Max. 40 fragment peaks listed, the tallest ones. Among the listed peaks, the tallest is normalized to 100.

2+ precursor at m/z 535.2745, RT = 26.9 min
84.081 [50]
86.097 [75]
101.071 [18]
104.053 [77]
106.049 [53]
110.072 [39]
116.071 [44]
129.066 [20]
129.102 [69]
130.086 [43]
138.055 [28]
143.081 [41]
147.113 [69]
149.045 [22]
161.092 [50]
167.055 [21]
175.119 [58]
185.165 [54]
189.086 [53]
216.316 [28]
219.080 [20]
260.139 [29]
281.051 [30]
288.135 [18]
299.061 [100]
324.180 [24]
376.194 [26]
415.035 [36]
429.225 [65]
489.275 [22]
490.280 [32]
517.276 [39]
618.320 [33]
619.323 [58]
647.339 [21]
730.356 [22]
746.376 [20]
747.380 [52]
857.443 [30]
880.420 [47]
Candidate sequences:
1) TWNHDVAVK	probable, 90%
Mods: none | Formula: C48H72N14O14 | Theoretical neutral mass: 1068.5352 Da | Mass error: -0.7 ppm | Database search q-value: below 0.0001 | Taxon: Mus musculus | Neutral mass: 1068.534 Da
Ion assignments: 147.113 is y1, 288.135 is b2, 129.102 is y1-H2O, 130.086 is y1-NH3, 260.139 is a2, 84.081 is immonium K-NH3, 110.072 is immonium H

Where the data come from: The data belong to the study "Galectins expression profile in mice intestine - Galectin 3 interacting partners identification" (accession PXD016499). In terms of species, the sample is from Mus musculus. enzyme=trypsin. The fragments were produced by HCD.